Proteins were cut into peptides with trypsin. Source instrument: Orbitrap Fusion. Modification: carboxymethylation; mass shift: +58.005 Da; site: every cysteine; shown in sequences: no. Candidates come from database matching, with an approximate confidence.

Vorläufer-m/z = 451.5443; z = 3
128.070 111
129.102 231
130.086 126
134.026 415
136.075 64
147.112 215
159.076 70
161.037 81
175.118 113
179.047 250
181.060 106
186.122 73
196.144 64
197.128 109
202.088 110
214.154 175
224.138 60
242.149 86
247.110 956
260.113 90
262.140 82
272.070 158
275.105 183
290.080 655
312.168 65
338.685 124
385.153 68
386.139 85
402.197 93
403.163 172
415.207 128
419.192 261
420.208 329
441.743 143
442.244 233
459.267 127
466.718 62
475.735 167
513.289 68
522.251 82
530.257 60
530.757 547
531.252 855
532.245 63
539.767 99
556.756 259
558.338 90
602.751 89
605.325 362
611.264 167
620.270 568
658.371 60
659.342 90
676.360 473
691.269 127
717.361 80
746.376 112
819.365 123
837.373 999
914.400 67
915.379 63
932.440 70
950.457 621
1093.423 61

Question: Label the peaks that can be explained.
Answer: y8 = 837.373, a2 = 247.110, y10-NH3²⁺ = 531.252, internal CQ = 290.080, y9 = 950.457, y11²⁺ = 620.270, y10-H2O²⁺ = 530.757, y7 = 676.360, y6 = 605.325, y4 = 420.208, y8²⁺ = 419.192, y1-H2O = 129.102, y1 = 147.112, b2 = 275.105, internal QL-CO = 214.154, b3 = 403.163, y11-H2O²⁺ = 611.264, y9²⁺ = 475.735, y1-NH3 = 130.086, y7²⁺ = 338.685, y8-H2O = 819.365, y10²⁺ = 539.767, y4-H2O = 402.197, internal QL = 242.149, b3-NH3 = 386.139, y2 = 262.140, internal GK = 186.122, internal GT = 159.076, b3-H2O = 385.153

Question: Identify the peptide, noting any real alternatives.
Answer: LCQLCAGKGTDK (prob. 99%)

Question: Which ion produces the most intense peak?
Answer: m/z 837.373 represents y8, namely the last 8 residues (CAGKGTDK), charge 1+.

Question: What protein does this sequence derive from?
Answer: Serotransferrin (TF, Q29443, Bos taurus), residues 188 to 199.